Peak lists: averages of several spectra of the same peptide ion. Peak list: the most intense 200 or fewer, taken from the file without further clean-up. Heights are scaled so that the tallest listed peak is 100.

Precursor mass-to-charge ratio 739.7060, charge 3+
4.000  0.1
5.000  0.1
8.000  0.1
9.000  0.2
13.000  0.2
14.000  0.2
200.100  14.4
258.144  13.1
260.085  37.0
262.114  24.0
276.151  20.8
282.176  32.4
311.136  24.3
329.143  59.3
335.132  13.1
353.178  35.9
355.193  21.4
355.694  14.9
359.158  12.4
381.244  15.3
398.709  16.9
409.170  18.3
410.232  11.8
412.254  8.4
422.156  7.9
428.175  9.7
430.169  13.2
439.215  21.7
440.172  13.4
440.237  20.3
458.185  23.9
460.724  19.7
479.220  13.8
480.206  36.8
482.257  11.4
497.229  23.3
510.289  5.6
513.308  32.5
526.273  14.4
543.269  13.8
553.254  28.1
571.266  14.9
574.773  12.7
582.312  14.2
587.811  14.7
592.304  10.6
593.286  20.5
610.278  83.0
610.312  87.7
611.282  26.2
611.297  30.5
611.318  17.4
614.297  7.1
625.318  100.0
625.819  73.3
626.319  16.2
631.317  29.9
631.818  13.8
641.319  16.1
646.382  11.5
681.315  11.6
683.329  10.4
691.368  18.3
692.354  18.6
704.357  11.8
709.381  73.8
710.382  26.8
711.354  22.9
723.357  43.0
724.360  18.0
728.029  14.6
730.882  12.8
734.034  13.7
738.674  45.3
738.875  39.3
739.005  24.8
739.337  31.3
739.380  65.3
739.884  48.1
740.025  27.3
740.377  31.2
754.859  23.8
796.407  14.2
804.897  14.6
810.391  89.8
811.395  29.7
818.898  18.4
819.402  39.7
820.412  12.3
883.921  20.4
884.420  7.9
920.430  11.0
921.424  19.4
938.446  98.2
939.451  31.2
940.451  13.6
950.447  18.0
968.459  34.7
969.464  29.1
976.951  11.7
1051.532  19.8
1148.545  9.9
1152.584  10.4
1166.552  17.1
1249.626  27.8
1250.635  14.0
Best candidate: QAEPALVSGDPTIQSLGNYEK (prob. 99%)
PTMs: none; Theoretical neutral mass: 2216.0961 Da; Order not shown by the fragments: Q1-A2, P4-A5, G9-D10, E20-K21
Matched peaks: 200.10 is b2, 258.14 is y2-H2O, 260.09 is int. SGD, 276.15 is y2, 282.18 is int. PAL, 311.14 is b3-H2O, 329.14 is b3, 335.13 is int. GNY, 353.18 is y6-H2O^2+, 359.16 is int. VSGD, 381.24 is int. PALV, 409.17 is b4-NH3, 439.22 is y3, 460.72 is y8-H2O^2+, 479.22 is b5-H2O, 480.21 is b5-NH3, 497.23 is b5, 526.27 is y9^2+, 553.25 is y4, 582.31 is a6, 592.30 is b6-H2O, 593.29 is b6-NH3, 610.28 is y5, 610.31 is b6, 611.28 is y5 13C, 611.32 is b6 13C, 625.32 is y11^2+, 625.82 is y11^2+ 13C, 626.32 is y11^2+ 13C2, 691.37 is b7-H2O, 692.35 is b7-NH3, 709.38 is b7, 710.38 is b7 13C, 711.35 is y13^2+, 723.36 is y6, 724.36 is y6 13C, 734.03 is p-NH3^3+, 754.86 is y14^2+, 796.41 is b8, 810.39 is y7, 811.40 is y7 13C, 920.43 is y8-H2O, 921.42 is y8-NH3, 938.45 is y8, 939.45 is y8 13C, 940.45 is a10, 950.45 is b10-H2O, 968.46 is b10, 969.46 is b10 13C, 1051.53 is y9, 1148.55 is b12-H2O, 1152.58 is y10, 1166.55 is b12, 1249.63 is y11, 1250.64 is y11 13C

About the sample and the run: The sample under study is from Zea mays. Fragmentation by CID.